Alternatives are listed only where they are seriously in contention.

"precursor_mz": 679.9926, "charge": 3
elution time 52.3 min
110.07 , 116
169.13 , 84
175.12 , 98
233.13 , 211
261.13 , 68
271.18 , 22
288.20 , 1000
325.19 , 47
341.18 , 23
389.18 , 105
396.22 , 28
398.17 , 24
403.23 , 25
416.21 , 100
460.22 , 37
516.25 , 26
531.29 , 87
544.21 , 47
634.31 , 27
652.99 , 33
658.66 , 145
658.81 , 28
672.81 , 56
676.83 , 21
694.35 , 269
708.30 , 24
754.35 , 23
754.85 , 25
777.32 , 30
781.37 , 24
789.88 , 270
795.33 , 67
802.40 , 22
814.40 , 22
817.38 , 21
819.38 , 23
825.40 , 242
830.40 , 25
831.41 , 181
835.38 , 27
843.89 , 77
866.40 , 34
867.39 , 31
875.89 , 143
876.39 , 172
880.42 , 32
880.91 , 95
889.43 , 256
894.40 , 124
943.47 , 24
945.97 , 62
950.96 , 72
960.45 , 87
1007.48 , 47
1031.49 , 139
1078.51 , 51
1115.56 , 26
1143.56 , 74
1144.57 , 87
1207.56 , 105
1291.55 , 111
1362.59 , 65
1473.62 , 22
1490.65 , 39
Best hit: M(ox)LQAPESVLAEHYQDLR with a sodium ion in place of a proton (+21.982 Da); the site is not settled (probable)
Protein match: Nucleoside diphosphate kinase, mitochondrial (NME4, O00746)
Precursor neutral mass: 2036.956 Da
Interpreted peaks: 110.07 is immonium H, 175.12 is y1, 233.13 is a2, 261.13 is b2, 271.18 is y2-NH3, 288.20 is y2, 325.19 is b3-CH4SO, 389.18 is b3, 396.22 is b4-CH4SO, 403.23 is y3, 416.21 is y6^2, 460.22 is b4, 516.25 is y8^2, 531.29 is y4, 544.21 is int HYQD, 658.66 is parent-CH4SO^3, 672.81 is b12^2, 694.35 is y5, 708.30 is b6, 754.35 is b13^2, 754.85 is b13^2 iso1, 777.32 is b7-H2O, 781.37 is y13-NH3^2, 789.88 is y13^2, 795.33 is b7, 825.40 is y14^2, 830.40 is b8-CH4SO, 831.41 is y6, 866.40 is a8, 875.89 is b15^2, 876.39 is b8-H2O, 880.42 is y15-H2O^2, 880.91 is y15-NH3^2, 889.43 is y15^2, 894.40 is b8, 945.97 is y16^2, 960.45 is y7, 1007.48 is b9, 1031.49 is y8, 1078.51 is b10, 1143.56 is b11-CH4SO, 1144.57 is y9, 1207.56 is b11, 1490.65 is b13-NH3

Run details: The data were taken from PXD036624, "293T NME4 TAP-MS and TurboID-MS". Origin (species): Homo sapiens. Recorded for this sample: strain: HEK293T; material: cells; treatment: bait: NME4. Cleaved with trypsin. Acquisition details: instrument Q Exactive HF, fragmentation HCD.